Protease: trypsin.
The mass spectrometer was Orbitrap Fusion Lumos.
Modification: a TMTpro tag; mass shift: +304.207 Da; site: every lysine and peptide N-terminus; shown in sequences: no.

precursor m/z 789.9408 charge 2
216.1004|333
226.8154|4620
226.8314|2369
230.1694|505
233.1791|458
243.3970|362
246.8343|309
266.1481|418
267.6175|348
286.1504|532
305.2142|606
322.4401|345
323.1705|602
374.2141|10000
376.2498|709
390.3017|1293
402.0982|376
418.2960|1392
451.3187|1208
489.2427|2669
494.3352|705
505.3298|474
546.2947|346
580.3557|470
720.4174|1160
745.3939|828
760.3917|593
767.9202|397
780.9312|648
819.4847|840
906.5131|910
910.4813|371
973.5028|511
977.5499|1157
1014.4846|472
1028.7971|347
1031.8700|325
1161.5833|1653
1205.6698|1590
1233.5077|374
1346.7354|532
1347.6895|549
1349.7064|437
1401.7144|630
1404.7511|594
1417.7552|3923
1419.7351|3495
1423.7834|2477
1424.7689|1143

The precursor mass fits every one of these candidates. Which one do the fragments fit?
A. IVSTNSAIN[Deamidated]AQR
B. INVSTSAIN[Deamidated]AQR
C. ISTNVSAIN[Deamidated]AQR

C = ISTNVSAIN[Deamidated]AQR. The b and y ion matches total 10 for A, 10 for B and 13 for C.

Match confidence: very high
Assignments: 286.1504 is y2-NH3 | 305.2142 is intact tag | 374.2141 is y3 | 390.3017 is a1 | 418.2960 is b1 | 489.2427 is y4 | 505.3298 is b2 | 720.4174 is b4 | 760.3917 is y7 | 780.9312 is precursor-H2O++ | 819.4847 is b5 | 906.5131 is b6 | 973.5028 is y9 | 977.5499 is b7 | 1161.5833 is y11 | 1205.6698 is b9 | 1404.7511 is b11